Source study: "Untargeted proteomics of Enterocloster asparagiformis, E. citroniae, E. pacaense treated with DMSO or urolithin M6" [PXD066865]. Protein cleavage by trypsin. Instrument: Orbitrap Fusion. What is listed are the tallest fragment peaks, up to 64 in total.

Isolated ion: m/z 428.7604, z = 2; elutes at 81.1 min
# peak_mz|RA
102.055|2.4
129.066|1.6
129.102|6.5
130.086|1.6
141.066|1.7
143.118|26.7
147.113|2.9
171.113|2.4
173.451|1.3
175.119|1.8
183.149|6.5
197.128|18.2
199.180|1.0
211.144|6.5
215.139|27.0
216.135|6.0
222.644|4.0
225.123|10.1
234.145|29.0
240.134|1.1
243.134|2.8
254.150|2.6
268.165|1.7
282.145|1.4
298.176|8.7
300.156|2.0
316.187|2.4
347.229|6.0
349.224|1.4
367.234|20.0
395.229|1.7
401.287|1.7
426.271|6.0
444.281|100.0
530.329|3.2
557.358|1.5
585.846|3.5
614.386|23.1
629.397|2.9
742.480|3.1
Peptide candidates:
  ELGIPLSK (confidence 99%)
Theoretical neutral mass: 855.5066 Da; Precursor mass error: -0.4 ppm; Matched intensity: 81%; Bonds covered: 6 of 7; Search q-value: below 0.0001; Measured neutral mass: 855.506 Da; Order not fixed by the main ion series: E1-L2
Labelled peaks: 102.055 a1, 129.102 y1-H2O, 130.086 y1-NH3, 143.118 internal-LG-CO, 147.113 y1, 171.113 internal-LG, 183.149 internal-IP-CO, 211.144 internal-IP, 215.139 a2, 216.135 y2-H2O, 222.644 y4++, 225.123 b2-H2O, 234.145 y2, 243.134 b2, 268.165 internal-GIP, 282.145 b3-H2O, 298.176 internal-PLS, 300.156 b3, 347.229 y3, 395.229 b4-H2O, 426.271 y4-H2O, 444.281 y4, 614.386 y6